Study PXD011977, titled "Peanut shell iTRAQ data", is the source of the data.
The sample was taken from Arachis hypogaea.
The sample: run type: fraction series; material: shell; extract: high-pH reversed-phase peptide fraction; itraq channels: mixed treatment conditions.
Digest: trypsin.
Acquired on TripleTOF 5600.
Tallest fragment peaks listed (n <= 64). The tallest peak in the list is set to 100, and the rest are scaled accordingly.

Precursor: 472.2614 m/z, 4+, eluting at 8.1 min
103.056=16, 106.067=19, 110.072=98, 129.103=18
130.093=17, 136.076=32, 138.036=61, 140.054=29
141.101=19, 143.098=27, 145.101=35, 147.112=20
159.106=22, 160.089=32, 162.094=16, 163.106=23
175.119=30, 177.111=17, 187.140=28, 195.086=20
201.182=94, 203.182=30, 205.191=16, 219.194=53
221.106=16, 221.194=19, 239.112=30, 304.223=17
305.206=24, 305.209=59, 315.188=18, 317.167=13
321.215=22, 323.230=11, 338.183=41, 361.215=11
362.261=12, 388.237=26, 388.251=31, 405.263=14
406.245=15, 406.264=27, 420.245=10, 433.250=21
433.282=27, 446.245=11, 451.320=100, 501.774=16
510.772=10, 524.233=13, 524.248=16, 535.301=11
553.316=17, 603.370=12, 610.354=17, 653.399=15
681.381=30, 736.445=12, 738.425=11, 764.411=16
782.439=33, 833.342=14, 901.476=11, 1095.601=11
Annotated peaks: 451.320 [y1] | 406.264 [b1] | 610.354 [b3] | 681.381 [b4] | 782.439 [b5] | 510.772 [b7^2+] | 901.476 [b6-H2O] | 501.774 [b7-H2O^2+] | 653.399 [a4] | 110.072 [imm(H)]
Candidate peptides: {"[iTRAQ8plex]-TFGATHTINSTK[iTRAQ8plex]": "99%"}
Mods: an iTRAQ 8-plex tag on the N-terminus and an iTRAQ 8-plex tag on K12
Precursor mass error: -18.7 ppm
Explained intensity: 22%
Backbone bonds with an ion: 6 of 11
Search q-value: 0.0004
Measured neutral mass: 1885.016 Da
Residues the ladder does not order: F2-G3, H6-T7, I8-T11